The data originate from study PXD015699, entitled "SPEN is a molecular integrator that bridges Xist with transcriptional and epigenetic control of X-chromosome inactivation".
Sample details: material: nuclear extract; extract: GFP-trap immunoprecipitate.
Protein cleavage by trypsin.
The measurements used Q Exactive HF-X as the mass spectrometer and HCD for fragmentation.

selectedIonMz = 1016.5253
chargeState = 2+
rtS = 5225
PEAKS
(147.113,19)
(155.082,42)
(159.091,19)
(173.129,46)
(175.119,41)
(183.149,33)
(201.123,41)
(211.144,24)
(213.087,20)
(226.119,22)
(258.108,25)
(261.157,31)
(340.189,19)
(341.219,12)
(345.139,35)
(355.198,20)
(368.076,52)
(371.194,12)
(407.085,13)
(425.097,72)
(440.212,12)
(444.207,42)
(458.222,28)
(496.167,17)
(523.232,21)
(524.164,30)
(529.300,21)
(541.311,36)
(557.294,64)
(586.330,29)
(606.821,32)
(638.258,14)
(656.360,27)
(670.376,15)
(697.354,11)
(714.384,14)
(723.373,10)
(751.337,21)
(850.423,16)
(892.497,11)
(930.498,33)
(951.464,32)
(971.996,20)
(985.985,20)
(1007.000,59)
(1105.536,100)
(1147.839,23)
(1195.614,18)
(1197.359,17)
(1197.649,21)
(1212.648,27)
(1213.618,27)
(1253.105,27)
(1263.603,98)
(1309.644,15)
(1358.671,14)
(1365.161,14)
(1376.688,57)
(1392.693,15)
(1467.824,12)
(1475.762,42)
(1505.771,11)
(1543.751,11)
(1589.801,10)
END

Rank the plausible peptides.
VSEQIVIGTPGTVLDWCSK
Conf.: 99%

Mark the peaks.
1105.536 y10; 1263.603 y12; 557.294 b5; 1376.688 y13; 1475.762 y14; 444.207 b4; 345.139 internal-SEQ; 951.464 y8; 458.222 internal-SEQI; 656.360 b6; 751.337 y6; 523.232 y4; 529.300 a5; 355.198 internal-PGTV; 159.091 immonium W; 147.113 y1; 850.423 y7; 1358.671 y13-H2O; 638.258 y5; 371.194 internal-EQI; 341.219 internal-QIV